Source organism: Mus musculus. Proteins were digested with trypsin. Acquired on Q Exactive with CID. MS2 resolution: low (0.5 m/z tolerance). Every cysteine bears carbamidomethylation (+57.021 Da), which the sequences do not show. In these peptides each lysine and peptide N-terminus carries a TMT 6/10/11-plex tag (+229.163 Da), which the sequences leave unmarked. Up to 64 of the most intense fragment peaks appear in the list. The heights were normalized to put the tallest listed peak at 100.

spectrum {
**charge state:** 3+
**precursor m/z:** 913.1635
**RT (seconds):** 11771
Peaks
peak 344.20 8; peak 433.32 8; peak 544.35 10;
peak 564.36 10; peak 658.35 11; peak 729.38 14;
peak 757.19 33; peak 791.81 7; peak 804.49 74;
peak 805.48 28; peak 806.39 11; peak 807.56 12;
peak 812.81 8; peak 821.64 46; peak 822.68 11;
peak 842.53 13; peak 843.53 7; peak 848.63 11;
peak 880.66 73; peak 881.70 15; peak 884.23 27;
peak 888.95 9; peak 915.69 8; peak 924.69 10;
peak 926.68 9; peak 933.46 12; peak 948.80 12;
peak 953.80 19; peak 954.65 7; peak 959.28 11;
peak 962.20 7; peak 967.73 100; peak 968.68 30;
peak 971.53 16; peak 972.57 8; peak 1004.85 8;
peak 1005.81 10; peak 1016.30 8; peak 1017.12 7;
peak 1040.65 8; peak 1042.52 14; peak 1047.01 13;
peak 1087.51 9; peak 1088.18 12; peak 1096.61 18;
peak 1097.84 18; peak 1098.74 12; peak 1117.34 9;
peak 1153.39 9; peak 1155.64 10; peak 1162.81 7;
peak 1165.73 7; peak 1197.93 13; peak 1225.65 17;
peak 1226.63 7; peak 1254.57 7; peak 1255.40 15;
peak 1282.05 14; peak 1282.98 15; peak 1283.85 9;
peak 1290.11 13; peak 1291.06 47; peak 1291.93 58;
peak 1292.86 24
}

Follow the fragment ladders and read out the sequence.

Precursor m/z 913.1635 at 3+ works out to 2736.469 Da neutral mass.

We read the y series from the C-terminus, starting from water plus a proton (19.018):
y2 433.32: +414.30 = a gap, perhaps G + K(+229.16)
y3 564.36: +131.04 = M
y? 804.49: +240.13 = a stretch of undetermined residues
y? 933.46: +128.97 = E
y? 1096.61: +163.15 = Y
y? 1225.65: +129.04 = E
Remaining mass between the last y ion and MH+: 1511.83 = a stretch of undetermined residues

b-ion ladder, read starting at the N-terminus, from a single proton (1.007):
b1 344.20: +343.19 = N with the terminal +229.16
b3 544.35: +200.15 = a gap, perhaps A + E, or L/I + S, or T + V
b4 658.35: +114.00 = N
b5 729.38: +71.03 = A
b6 842.53: +113.15 = L/I
b7 971.53: +129.00 = E
b8 1042.52: +70.99 = A
b9 1155.64: +113.12 = L/I

b 1155.64 plus y 1225.65 differs from the neutral mass plus two protons by 357.19 = K(+229.16)

Result: N[gap 200.15]NALEALKEYE[gap 240.13]M[gap 414.30], incomplete where a mass is shown. I and L are not distinguished.

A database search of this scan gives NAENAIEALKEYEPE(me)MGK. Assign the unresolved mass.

200.15: AE, 200.080 by calculation
240.13: PE(me), 240.111 by calculation
414.30: GK(tmt), 414.279 by calculation
Its calculated mass is 2736.461 Da, and the precursor gives 2736.469.

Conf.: 0.90
Peak labels:
- 433.32: y2
- 564.36: y3
- 804.49: y5
- 933.46: y6
- 1096.61: y7
- 1225.65: y8
- 848.63: y10^2+
- 884.23: y11^2+
- 948.80: y12^2+
- 1040.65: y14^2+
- 1097.84: y15^2+
- 1197.93: y17^2+
- 344.20: b1
- 544.35: b3
- 658.35: b4
- 729.38: b5
- 842.53: b6
- 971.53: b7
- 1042.52: b8
- 1155.64: b9
- 757.19: b10^2+
- 821.64: b11^2+
- 967.73: b13^2+
- 1016.30: b14^2+
- 1087.51: b15^2+
- 1153.39: b16^2+ or y16-18^2+
- 805.48: y5 isotope
- 843.53: b6 isotope
- 972.57: b7 isotope
- 1226.63: y8 isotope